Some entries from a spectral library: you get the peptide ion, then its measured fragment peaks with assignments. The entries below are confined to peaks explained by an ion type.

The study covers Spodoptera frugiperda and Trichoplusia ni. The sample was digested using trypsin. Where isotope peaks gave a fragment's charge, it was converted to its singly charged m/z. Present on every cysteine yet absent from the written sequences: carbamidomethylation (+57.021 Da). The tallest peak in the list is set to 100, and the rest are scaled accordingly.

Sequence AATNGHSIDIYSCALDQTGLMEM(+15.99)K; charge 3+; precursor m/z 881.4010
110.071  10 = imm H;
129.102  18 = y1-H2O;
130.086  12 = y1-NH3;
133.043  23 = imm C(cam);
136.076  100 = imm Y;
147.113  20 = y1;
201.123  7 = int SI;
229.119  6 = int ID;
230.150  13 = y2-CH4SO;
232.075  9 = int CA;
244.093  6 = int DQ;
248.069  7 = int SC;
294.148  32 = y2;
319.107  11 = int SCA;
359.193  6 = y3-CH4SO;
405.180  17 = y3-H2O;
423.190  13 = y3;
490.233  18 = y4-CH4SO;
490.743  6 = b10++;
552.253  10 = b6;
554.229  23 = y4;
639.278  10 = b7;
660.340  20 = y6-CH4SO;
667.316  6 = y5;
724.332  30 = y6;
734.358  8 = b8-H2O;
752.370  9 = b8;
761.386  16 = y7-CH4SO;
825.383  21 = y7;
849.378  8 = b9-H2O;
867.394  58 = b9;
936.416  14 = y8-NH3;
952.485  13 = a10;
953.447  10 = y8;
962.462  12 = b10-H2O;
980.478  72 = b10;
1004.469  24 = y9-CH4SO;
1068.469  22 = y9;
1115.552  9 = a11;
1117.551  13 = y10-CH4SO;
1125.531  10 = b11-H2O;
1143.542  27 = b11;
1181.557  9 = y10;
1188.595  6 = y11-CH4SO;
1212.565  20 = b12-H2O;
1230.573  14 = b12
How sure: firm

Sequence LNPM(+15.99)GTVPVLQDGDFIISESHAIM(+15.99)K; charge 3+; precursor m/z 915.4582
120.081  100 = imm F;
129.102  28 = y1-H2O;
130.086  17 = y1-NH3;
147.113  35 = y1;
228.134  34 = b2;
294.147  37 = y2;
302.116  36 = int PM(+15.99)G;
310.212  24 = int PVL;
325.186  21 = b3;
403.164  35 = int PM(+15.99)GT;
416.140  18 = int QDGD;
461.236  16 = y4-NH3;
478.270  22 = y4;
502.232  75 = int PM(+15.99)GTV;
553.300  30 = int PVLQD;
599.286  21 = int PM(+15.99)GTVP;
702.360  26 = y6;
854.434  42 = y8-CH4SO;
918.433  90 = y8;
967.519  47 = y9-CH4SO;
1031.518  95 = y9;
1080.598  16 = y10-CH4SO;
1144.599  25 = y10;
1264.627  21 = b12-NH3;
1291.665  20 = y11;
1463.712  15 = y13;
1578.748  16 = y14;
1819.894  19 = y16;
2016.006  59 = y18
How sure: firm

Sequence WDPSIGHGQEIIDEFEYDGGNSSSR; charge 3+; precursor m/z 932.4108
120.081  40 = imm F;
136.076  17 = imm Y;
159.092  41 = imm W;
175.119  11 = y1;
185.092  6 = int PS;
217.082  5 = int DE-CO;
229.118  10 = int ID;
245.076  21 = int DE;
249.123  11 = int EF-CO;
259.108  5 = int EF-H2O;
262.151  7 = y2;
274.119  5 = a2;
277.118  22 = int EF;
302.114  22 = b2;
349.183  9 = y3;
358.161  9 = int IDE;
392.144  9 = int DEF;
436.216  11 = y4;
492.256  10 = int PSIGH;
545.733  5 = b10-NH3++;
550.260  7 = y5;
607.280  15 = y6;
647.276  7 = y7-NH3;
664.301  100 = y7;
779.327  59 = y8;
942.390  74 = y9;
1053.420  10 = y10-H2O;
1071.433  42 = y10;
1090.462  6 = b10-NH3;
1107.485  18 = b10;
1192.576  8 = a11;
1203.549  6 = b11-NH3;
1218.502  20 = y11;
1220.571  7 = b11;
1329.527  5 = y12-H2O;
1333.648  5 = b12;
1347.546  10 = y12;
1448.679  6 = b13;
1462.573  18 = y13;
1575.656  6 = y14
How sure: firm

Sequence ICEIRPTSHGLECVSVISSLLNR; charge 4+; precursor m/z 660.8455
110.072  8 = imm H;
173.129  12 = int IS-CO;
175.119  17 = y1;
183.113  6 = int IS-H2O;
185.165  10 = int VI-CO;
201.123  17 = int IS;
213.160  5 = int VI;
246.127  8 = a2;
274.122  5 = b2;
289.162  7 = y2;
402.246  23 = y3;
515.332  10 = y4;
602.362  25 = y5;
689.394  70 = y6;
802.479  28 = y7;
826.894  6 = b14++;
988.579  5 = y9;
1094.538  10 = b9;
1151.560  22 = b10;
1264.643  15 = b11;
1393.689  45 = b12;
1525.730  23 = a13;
1553.718  59 = b13;
1721.808  100 = b15-H2O;
1739.824  24 = b15;
1820.872  15 = b16-H2O
How sure: firm